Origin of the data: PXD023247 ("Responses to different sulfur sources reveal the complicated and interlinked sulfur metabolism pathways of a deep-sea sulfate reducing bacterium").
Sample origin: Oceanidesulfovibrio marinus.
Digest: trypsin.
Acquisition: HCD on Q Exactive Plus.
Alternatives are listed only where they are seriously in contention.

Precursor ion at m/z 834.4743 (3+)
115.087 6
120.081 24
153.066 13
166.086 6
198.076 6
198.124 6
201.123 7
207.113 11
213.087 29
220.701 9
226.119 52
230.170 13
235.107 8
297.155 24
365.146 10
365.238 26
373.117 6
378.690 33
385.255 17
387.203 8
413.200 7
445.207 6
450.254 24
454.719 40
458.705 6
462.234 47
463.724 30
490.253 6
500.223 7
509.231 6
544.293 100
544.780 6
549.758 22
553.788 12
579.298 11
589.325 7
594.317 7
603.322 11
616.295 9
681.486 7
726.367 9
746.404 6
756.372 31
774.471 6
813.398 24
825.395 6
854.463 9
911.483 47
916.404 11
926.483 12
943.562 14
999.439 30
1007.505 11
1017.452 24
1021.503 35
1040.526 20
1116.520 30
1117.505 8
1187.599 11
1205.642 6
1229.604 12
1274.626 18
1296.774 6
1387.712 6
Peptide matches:
1) (+229.16)-RLEDEFSVPLLK(+229.16)PVEASN, 0.60
Observed mass: 2500.401 Da
Marked peaks:
ion	m/z
imm(F)	120.081
b12++	943.562
intact tag	230.170
b7++	553.788
b8++	603.322
b5-H2O	854.463
y6	616.295
b8-H2O++	594.317
b7-H2O++	544.780
y10	1296.774
b8	1205.642